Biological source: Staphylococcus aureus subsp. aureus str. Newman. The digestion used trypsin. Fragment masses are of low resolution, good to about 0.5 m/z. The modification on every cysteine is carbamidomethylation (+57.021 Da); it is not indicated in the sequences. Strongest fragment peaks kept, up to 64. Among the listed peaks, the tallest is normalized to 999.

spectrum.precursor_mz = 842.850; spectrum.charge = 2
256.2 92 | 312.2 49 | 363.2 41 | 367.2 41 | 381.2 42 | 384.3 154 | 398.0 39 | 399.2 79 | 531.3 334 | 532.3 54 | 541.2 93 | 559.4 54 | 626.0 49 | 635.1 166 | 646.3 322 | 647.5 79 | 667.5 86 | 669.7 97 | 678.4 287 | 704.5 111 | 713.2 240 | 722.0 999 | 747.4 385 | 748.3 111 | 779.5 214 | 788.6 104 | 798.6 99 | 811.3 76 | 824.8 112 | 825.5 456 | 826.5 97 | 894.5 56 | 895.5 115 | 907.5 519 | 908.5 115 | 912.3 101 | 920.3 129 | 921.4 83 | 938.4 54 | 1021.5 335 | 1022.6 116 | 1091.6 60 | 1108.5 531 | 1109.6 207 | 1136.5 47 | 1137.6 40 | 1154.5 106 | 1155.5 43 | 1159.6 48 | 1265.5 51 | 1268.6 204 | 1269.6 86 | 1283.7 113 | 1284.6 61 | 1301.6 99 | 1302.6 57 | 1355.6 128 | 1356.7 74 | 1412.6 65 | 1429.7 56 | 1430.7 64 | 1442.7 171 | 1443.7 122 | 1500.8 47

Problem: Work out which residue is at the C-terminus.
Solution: R, that is, arginine.

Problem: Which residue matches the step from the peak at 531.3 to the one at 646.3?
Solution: The difference is 115.0, which corresponds to aspartate (D), residue mass 115.0.

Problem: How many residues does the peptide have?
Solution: 14 residues in total.

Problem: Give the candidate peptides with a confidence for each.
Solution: EISSCSNCTDFQAR(+10.01)
Confidence in the match: high

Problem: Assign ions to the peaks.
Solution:
- y2+, 256.2
- b3-H2O+, 312.2
- y3-NH3+, 367.2
- y3+, 384.3
- b4-H2O+, 399.2
- y4+, 531.3
- y4+ iso1, 532.3
- y10++, 635.1
- y5+, 646.3
- y5+ iso1, 647.5
- y11++, 678.4
- y12++, 722.0
- y6+, 747.4
- y6+ iso1, 748.3
- y7+, 907.5
- y7+ iso1, 908.5
- b8-H2O+, 920.3
- b8+, 938.4
- y8+, 1021.5
- y8+ iso1, 1022.6
- y9-NH3+, 1091.6
- y9+, 1108.5
- y9+ iso1, 1109.6
- b10-H2O+, 1136.5
- b10-H2O+ iso1, 1137.6
- b10+, 1154.5
- b10+ iso1, 1155.5
- y10+, 1268.6
- y10+ iso1, 1269.6
- b11+, 1301.6
- b11+ iso1, 1302.6
- y11+, 1355.6
- y11+ iso1, 1356.7
- b12-NH3+, 1412.6
- b12+, 1429.7
- y12+, 1442.7
- y12+ iso1, 1443.7

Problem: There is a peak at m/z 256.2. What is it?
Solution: The peak at m/z 256.2 is y2+: the last 2 residues (AR), charge 1+.